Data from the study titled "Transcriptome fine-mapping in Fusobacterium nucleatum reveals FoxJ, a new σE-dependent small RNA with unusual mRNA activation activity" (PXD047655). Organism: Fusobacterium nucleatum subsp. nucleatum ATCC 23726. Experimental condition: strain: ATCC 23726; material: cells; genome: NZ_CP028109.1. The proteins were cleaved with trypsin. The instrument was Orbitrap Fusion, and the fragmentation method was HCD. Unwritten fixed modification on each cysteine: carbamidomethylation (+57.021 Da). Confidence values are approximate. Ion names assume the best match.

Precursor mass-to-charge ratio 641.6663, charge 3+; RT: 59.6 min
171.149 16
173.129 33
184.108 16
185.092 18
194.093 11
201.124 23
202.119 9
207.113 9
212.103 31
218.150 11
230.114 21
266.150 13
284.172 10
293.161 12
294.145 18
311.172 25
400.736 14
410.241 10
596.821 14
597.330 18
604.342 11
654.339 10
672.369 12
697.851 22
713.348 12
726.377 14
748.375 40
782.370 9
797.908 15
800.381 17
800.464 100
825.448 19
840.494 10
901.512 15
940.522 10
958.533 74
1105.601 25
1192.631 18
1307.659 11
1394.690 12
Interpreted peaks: 218.150 (y2 +AK); 604.342 (y5 +RET); 800.464 (y7 +PV); 400.736 (y7(2+)); 901.512 (y8 +T); 958.533 (y9 +G); 1105.601 (y10 +F); 1192.631 (y11 +S); 596.821 (y11(2+)); 1307.659 (y12 +D); 654.339 (y12(2+)); 1394.690 (y13 +S); 697.851 (y13(2+)); 748.375 (y14(2+) +T); 797.908 (y15(2+) +V); 230.114 (b2 +QT); 201.124 (y2-NH3); 940.522 (y9-H2O); 212.103 (b2-H2O); 311.172 (b3-H2O); 410.241 (b4-H2O); 713.348 (b7-H2O); 800.381 (b8-H2O); 202.119 (a2)
Leading candidate: QTVVTSDSFGTPVRETAK
Reliability: firm, 99%
Formula: C82H135N23O30 | Calculated mass: 1921.9745 Da | Mass error: +1.3 ppm | Share of listed intensity explained: 70% | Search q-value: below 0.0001 | From protein: TonB-dependent receptor plug domain protein (HMPREF0397_0113, D5RA78) | Protein positions: 30-47 | Taxon: Fusobacterium nucleatum | Neutral mass: 1921.977 Da | Residues whose order the peaks leave open: Q1-T2, P12-V13, R14-T16, A17-K18